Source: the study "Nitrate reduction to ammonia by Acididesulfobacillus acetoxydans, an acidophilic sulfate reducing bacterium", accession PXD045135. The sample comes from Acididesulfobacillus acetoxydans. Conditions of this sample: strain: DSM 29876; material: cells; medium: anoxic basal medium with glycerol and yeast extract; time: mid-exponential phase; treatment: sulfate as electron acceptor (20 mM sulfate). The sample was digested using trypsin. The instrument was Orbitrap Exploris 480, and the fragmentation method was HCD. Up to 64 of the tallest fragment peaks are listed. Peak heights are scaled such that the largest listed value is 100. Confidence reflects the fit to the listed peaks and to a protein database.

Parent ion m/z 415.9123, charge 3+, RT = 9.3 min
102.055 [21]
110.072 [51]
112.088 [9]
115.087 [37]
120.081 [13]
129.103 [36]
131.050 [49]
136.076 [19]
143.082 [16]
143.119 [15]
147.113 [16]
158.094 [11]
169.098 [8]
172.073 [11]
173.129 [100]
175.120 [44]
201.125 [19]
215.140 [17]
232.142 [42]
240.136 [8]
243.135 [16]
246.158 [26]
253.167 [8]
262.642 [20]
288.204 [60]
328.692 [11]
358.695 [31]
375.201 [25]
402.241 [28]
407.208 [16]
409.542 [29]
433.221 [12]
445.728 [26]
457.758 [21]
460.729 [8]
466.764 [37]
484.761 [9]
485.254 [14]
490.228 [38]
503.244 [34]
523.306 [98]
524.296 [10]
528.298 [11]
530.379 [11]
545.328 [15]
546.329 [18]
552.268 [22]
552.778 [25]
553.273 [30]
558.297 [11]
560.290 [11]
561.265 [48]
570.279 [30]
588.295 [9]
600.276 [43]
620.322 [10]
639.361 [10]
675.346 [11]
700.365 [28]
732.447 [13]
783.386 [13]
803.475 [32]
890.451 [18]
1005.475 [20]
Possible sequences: {"SILEASDKVKR": 0.99}
Calculated monoisotopic mass: 1244.7089 Da; Precursor error: +5.0 ppm; Explained intensity: 29%; Cleavages seen: 6 of 10; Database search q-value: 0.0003; Measured neutral mass: 1244.715 Da; Residues whose order the peaks leave open: S1-I2, S6-D7, K8-K10
Marked peaks: {"immonium E": 102.055, "immonium R-NH3": 112.088, "y1-NH3": 158.094, "a2": 173.129, "y1": 175.120, "b2": 201.125, "y7++": 402.241, "y8-H2O++": 457.758, "y8++": 466.764, "y9++": 523.306, "y4": 530.379, "y6": 732.447, "y7": 803.475}
Likely also present: EFRHLADEAR (3+, m/z 415.21): y2 246.158, y3 375.201, b3 433.221, y4 490.228, y5 561.265, b4 570.279